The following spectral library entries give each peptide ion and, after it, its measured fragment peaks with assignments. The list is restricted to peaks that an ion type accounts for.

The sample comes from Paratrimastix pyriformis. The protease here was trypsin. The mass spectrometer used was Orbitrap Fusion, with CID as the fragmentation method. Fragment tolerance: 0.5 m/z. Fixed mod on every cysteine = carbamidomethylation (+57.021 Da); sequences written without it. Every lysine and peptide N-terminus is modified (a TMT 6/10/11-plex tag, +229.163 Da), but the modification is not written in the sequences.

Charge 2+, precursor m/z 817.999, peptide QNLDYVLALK
358.2	150	b1
376.3	362	y1
472.3	108	b2
489.4	250	y2
490.3	82	y2 M+1
557.4	88	a3
560.4	293	y3
672.4	182	a4
673.4	401	y4
700.4	999	b4
701.3	78	b4 M+1
772.7	236	y5
808.9	371	p-H2O^2+
863.6	306	b5
935.6	872	y6
936.7	72	y6 M+1
962.5	433	b6
963.7	92	b6 M+1
1050.6	214	y7
1075.7	290	b7
1076.8	210	b7 M+1
1146.8	273	b8 or y8-NH3
1163.8	83	y8
1259.8	252	b9
1277.8	266	y9
1279.0	59	y9 M+1
Probability: 0.99

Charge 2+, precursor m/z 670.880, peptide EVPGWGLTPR
255.2	72	y2-NH3
331.3	131	a1
359.3	507	b1
360.3	22	b1 M+1
373.3	18	y3
430.3	143	a2
458.3	492	b2
459.1	27	b2 M+1
594.2	18	b4-H2O
612.3	59	b4
661.9	442	p-H2O^2+
729.5	24	y6
786.4	44	y7
798.3	63	b5
855.4	125	b6
865.4	23	y8-H2O
883.5	999	y8
968.5	112	b7
982.6	298	y9
1051.6	29	b8-H2O
1069.6	177	b8
1166.7	34	b9
Probability: 0.99

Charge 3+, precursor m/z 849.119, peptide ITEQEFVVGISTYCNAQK
376.3	311	y1
377.2	54	y1 M+1
487.3	45	y2-NH3
504.3	247	y2
505.3	42	y2 M+1
575.3	119	y3
601.0	71	y8^2+
616.9	659	b9^2+
673.7	999	b10^2+
686.0	144	y10^2+
689.3	216	y4
690.4	43	y4 M+1
708.2	62	b11-H2O^2+
717.1	222	b11^2+
758.6	224	b12-H2O^2+
830.4	71	b5
831.4	194	y5-H2O
977.6	85	b6
978.6	61	b6 M+1
995.5	76	y6-NH3
996.3	46	y6-NH3 M+1
1012.6	196	y6
1013.5	92	y6 M+1
1076.6	129	b7
1113.6	87	y7
1114.6	69	y7 M+1
1175.7	190	b8
1176.7	139	b8 M+1
1183.6	54	y8-NH3
1200.7	151	y8
1201.7	72	y8 M+1
1232.7	102	b9
1233.7	68	b9 M+1
1345.9	228	b10
1346.9	182	b10 M+1
Probability: 0.99

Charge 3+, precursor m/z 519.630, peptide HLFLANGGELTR
276.2	58	y2
314.3	409	b3^2+
367.2	72	b1
370.9	999	b4^2+
373.6	91	y7^2+
389.3	174	y3
400.2	68	y8-H2O^2+
406.3	799	b5^2+
409.3	66	y8^2+
463.2	510	b6^2+
465.8	108	y9^2+
480.3	240	b2
481.3	84	b2 M+1
491.8	454	b7^2+
513.7	697	p-H2O^3+
557.3	139	y5-H2O
575.3	249	y5
576.2	122	y5 M+1
584.7	165	b9^2+
627.3	408	b3
628.2	101	b3 M+1
632.3	438	y6
633.2	79	y6 M+1
729.3	137	y7-NH3
740.4	165	b4
746.4	474	y7
747.5	80	y7 M+1
811.4	149	b5
812.3	46	b5 M+1
817.4	265	y8
818.6	51	y8 M+1
930.4	55	y9
Probability: 0.99

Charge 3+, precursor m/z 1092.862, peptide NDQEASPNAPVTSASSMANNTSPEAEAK
376.2	115	y1
447.3	154	y2
576.4	125	y3
647.4	87	y4
716.2	86	b4
787.3	309	b5
788.4	78	b5 M+1
797.3	109	b14-H2O^2+
873.4	583	y6
874.4	999	b6
875.3	255	b6 M+1
960.5	318	y7
1051.3	115	b19^2+
1061.2	343	y19^2+
1150.5	106	b21-H2O^2+ or b21-NH3^2+
1156.6	395	b9
1159.2	505	b21^2+
1175.7	114	y9
1176.6	95	y9 M+1
1193.7	222	b22-H2O^2+ or y22-NH3^2+
1202.3	418	y22^2+ or b22^2+
1289.6	201	y10
1290.7	72	y10 M+1
1352.7	98	b11
1360.6	176	y11
1361.8	106	y11 M+1
1451.3	126	b27^2+
1453.7	63	b12
1611.7	50	b14
Probability: 0.99

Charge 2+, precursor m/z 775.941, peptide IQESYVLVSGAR
303.1	39	y3
315.3	228	a1
343.3	387	b1
373.2	105	y4-NH3
390.2	134	y4
471.3	223	b2
489.3	121	y5
585.4	34	y6-NH3
600.3	445	b3
602.2	200	y6
669.2	78	b4-H2O
687.3	195	b4
701.4	185	y7
767.0	830	p-H2O^2+
822.4	65	a5
832.5	87	b5-H2O
850.4	316	b5
864.5	192	y8
949.5	617	b6
951.6	719	y9
1062.6	681	b7
1080.6	429	y10
1161.8	388	b8
1162.7	54	b8 M+1
1191.7	133	y11-NH3
1208.7	999	y11
1209.6	118	y11 M+1
1248.8	134	b9
1287.8	49	b10-H2O
1305.8	75	b10
Probability: 0.99